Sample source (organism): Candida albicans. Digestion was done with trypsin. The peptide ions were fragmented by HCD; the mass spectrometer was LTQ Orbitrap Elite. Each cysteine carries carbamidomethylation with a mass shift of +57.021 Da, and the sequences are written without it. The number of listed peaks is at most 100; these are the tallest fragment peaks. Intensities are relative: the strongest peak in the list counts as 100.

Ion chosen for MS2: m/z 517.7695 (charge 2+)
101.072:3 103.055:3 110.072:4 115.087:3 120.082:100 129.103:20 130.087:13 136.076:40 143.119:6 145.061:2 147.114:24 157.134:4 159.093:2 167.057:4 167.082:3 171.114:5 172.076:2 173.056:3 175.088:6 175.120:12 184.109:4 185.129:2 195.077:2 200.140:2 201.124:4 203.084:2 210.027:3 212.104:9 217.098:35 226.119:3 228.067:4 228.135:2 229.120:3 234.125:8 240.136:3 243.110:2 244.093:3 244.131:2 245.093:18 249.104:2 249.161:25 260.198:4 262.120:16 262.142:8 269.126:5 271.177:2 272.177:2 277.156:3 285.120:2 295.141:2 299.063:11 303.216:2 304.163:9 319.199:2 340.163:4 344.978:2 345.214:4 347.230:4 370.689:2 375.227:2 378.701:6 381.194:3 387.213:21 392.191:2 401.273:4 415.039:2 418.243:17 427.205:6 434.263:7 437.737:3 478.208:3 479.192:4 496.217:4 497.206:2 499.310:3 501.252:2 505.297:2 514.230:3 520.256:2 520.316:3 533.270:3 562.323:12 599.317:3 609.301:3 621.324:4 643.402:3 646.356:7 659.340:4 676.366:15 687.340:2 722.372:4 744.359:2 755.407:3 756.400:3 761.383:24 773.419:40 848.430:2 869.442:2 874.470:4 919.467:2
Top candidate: FNPNGASSIK
ID confidence: 99%
Molecular formula: C45H71N13O15
Precursor mass error: +5.0 ppm
Intensity explained: 48%
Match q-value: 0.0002
Protein: Mitochondrial 15S rRNA processing factor CCM1 (PPR4, A0A1D8PN34)
Protein positions: 305-314
Taxon: Candida albicans
Measured neutral mass: 1033.524 Da
Order not shown by the fragments: F1-N2
Interpreted peaks:
| m/z | ion |
|---|---|
| 120.082 | Imm-F |
| 129.103 | y1-18 |
| 130.087 | y1-17 |
| 147.114 | y1 |
| 184.109 | NP-28 internal |
| 201.124 | SI internal |
| 212.104 | NP internal |
| 234.125 | a2 |
| 243.110 | NGA internal |
| 245.093 | b2-17 |
| 260.198 | y2 |
| 262.120 | b2 |
| 269.126 | PNG internal |
| 340.163 | PNGA internal |
| 347.230 | y3 |
| 378.701 | y8-17^2 |
| 387.213 | y8^2 |
| 434.263 | y4 |
| 505.297 | y5 |
| 514.230 | PNGASS internal |
| 562.323 | y6 |
| 659.340 | y7-17 |
| 676.366 | y7 |
| 755.407 | y8-18 |
| 773.419 | y8 |